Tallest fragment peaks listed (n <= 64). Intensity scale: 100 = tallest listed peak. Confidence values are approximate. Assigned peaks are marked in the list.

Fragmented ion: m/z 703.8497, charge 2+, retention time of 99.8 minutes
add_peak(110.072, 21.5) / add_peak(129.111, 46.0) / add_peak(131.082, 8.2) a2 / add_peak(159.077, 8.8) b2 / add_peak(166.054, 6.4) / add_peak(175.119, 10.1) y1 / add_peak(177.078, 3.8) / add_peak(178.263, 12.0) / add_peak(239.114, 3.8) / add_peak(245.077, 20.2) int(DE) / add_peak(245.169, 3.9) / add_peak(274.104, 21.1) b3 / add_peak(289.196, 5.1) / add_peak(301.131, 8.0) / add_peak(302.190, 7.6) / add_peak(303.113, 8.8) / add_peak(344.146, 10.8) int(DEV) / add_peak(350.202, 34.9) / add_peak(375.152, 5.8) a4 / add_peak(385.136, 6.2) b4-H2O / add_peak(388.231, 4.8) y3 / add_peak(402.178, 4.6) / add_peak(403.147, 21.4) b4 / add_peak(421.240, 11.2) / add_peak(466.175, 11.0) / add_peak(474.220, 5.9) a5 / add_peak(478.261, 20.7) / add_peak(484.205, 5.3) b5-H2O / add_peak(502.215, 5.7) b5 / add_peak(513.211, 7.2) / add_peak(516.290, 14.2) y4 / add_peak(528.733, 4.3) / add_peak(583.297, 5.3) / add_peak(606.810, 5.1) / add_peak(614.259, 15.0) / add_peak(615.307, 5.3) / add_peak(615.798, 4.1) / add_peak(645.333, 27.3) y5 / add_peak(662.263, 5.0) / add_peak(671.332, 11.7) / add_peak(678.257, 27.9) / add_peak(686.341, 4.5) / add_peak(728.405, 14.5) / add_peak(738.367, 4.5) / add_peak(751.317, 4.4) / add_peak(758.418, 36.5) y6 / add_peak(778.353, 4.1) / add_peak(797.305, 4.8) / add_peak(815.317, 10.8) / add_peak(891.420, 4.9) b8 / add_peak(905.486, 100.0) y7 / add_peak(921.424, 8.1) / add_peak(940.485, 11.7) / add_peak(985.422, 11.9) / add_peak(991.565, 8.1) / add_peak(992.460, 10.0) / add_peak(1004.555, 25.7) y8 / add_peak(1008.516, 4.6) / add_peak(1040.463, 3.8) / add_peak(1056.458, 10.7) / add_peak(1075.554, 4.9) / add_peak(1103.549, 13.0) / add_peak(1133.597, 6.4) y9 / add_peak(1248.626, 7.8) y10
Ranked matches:
#1 SADEVFLEQNVR 99%
Chemical formula: C60H95N17O22
Precursor error: +0.8 ppm
Matched intensity: 45%
Cleavages seen: 9 of 11
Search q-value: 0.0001
Residues whose order the peaks leave open: S1-A2, N10-V11

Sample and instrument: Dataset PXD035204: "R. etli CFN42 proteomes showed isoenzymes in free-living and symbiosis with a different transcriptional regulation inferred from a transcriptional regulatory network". The analysed material came from Rhizobium etli CFN 42. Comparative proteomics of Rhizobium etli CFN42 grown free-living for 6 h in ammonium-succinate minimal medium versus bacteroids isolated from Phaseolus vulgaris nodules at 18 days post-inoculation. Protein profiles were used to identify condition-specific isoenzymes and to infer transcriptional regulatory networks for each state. The proteins had been digested by trypsin. The spectra come from LTQ, and fragmentation was by HCD.